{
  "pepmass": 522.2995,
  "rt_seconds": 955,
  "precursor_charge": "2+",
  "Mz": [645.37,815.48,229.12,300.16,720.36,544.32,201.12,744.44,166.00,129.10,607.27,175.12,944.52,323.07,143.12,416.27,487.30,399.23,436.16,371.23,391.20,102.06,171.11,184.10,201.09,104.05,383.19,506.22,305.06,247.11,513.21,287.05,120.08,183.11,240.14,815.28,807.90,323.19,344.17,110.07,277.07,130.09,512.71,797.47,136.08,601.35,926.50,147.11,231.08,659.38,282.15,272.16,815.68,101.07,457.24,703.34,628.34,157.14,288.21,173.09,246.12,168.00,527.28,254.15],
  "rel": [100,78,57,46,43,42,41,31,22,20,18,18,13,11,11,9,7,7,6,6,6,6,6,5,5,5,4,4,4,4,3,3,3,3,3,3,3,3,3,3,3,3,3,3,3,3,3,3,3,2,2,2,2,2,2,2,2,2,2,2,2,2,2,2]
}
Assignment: VEAVTGAGALR, probability 0.99
Formula: C44H78N14O15
Monoisotopic mass: 1042.5771 Da
Matched intensity: 69%
Bonds covered: 9 of 10
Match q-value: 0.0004
Protein match: Alanine--tRNA ligase (alaS, A0A1M6ID53)
Protein positions: 695-705
Identified fragments: 102.06 imm. E; 143.12 int. AV-28; 171.11 int. AV; 173.09 int. EA-28; 175.12 y1; 201.09 int. EA; 201.12 a2; 229.12 b2; 272.16 a3; 282.15 b3-18; 288.21 y2; 300.16 b3; 323.19 y7^2; 371.23 a4; 399.23 b4; 416.27 y4; 487.30 y5; 544.32 y6; 628.34 b7; 645.37 y7; 744.44 y8; 797.47 y9-18; 815.48 y9; 926.50 y10-18; 944.52 y10

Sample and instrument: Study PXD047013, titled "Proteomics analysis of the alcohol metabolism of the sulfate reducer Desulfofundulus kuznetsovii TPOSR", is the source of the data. Organism(s): Desulfofundulus sp. TPOSR. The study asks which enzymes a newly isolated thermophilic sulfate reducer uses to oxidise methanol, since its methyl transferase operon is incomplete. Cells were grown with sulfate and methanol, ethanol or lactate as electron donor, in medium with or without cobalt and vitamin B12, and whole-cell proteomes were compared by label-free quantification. Sample details: strain: TPOSR (DSM 110707); genome: GCF_011393055.1; material: cells; treatment: methanol (20 mM) as electron donor; time: mid-exponential phase. The proteins were cleaved with trypsin. Mass spectrometer Orbitrap Exploris 480, fragmentation HCD.